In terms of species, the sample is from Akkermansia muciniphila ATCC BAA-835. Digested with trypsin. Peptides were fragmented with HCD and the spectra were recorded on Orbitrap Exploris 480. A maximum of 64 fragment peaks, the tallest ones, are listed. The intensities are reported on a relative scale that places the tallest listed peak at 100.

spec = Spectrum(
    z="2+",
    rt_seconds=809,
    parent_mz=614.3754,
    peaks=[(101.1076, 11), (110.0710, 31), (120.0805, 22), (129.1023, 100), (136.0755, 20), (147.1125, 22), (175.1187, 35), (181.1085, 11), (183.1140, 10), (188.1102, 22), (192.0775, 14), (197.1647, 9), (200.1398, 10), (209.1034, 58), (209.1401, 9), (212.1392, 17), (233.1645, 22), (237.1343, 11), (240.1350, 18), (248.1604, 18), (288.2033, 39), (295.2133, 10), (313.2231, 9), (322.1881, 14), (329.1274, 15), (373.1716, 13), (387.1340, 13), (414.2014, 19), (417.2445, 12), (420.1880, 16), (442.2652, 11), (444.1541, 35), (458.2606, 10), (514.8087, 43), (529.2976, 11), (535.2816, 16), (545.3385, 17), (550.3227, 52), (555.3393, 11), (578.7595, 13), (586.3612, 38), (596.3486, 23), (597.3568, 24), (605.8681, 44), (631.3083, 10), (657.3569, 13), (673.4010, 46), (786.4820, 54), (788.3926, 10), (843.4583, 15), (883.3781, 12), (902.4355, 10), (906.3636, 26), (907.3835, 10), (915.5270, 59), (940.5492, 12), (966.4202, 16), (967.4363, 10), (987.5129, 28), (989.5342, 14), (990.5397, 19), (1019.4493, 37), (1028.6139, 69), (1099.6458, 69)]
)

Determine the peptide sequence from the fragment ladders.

The precursor at m/z 614.3754 with charge 2+ has a neutral mass of 1226.736 Da.

From the C-terminus, the y series, with water plus one proton (19.018) as its origin:
y1 175.1187: +156.1009 = R
y2 288.2033: +113.0846 = L/I
y3 417.2445: +129.0412 = E
y4 545.3385: +128.0940 = K
y5 673.4010: +128.0625 = Q
y6 786.4820: +113.0810 = L/I
y7 915.5270: +129.0450 = E
y8 1028.6139: +113.0869 = L/I
y9 1099.6458: +71.0319 = A
Spacing between the final y ion and MH+: 128.10 = K

b series read N-terminus first; origin at a proton (1.007):
b2 200.1398: +199.1325 = possibly A + K (order not shown)
b3 313.2231: +113.0833 = L/I
b4 442.2652: +129.0421 = E
b? 940.5492: +498.2840 = residues not identified by this step
From the last b ion up to MH+ less water: 269.18 = possibly L/I + R (order not shown)

Peptide: KALEIQKELR | calculated mass: 1226.735 Da. These steps cannot tell L from I.

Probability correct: 99%
Peak labels:
1099.6458 y9
1028.6139 y8
915.5270 y7
786.4820 y6
550.3227 y9++
673.4010 y5
605.8681 precursor-NH3++
514.8087 y8++
288.2033 y2
175.1187 y1
545.3385 y4
417.2445 y3
940.5492 b8
442.2652 b4
101.1076 a1
200.1398 b2
183.1140 b2-NH3
458.2606 y7++
295.2133 b3-H2O
313.2231 b3